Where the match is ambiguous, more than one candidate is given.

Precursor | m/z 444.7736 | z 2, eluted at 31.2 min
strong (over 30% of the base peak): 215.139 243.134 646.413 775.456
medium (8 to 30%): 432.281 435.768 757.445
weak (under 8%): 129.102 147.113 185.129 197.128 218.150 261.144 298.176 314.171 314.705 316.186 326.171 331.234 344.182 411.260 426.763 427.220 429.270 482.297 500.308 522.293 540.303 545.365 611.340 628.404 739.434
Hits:
* IETLTLAK | 99%
Modified residues: none
Mass error: -0.2 ppm
Explained intensity: 94%
Bonds covered: 7 of 7
Order not shown by the fragments: none
What each peak is:
y1-H2O 129.102
y1 147.113
internal LA 185.129
a2 215.139
y2 218.150
b2 243.134
y6-H2O 2+ 314.705
a3 316.186
b3-H2O 326.171
y3 331.234
b3 344.182
internal TLTL 429.270
y4 432.281
parent-H2O 2+ 435.768
b5-H2O 540.303
y5 545.365
y6-H2O 628.404
y6 646.413
y7-H2O 757.445
y7 775.456

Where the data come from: Experimental condition: run type: standard. Peptide fragmentation: HCD. No biological sample was used; the peptides were synthesised.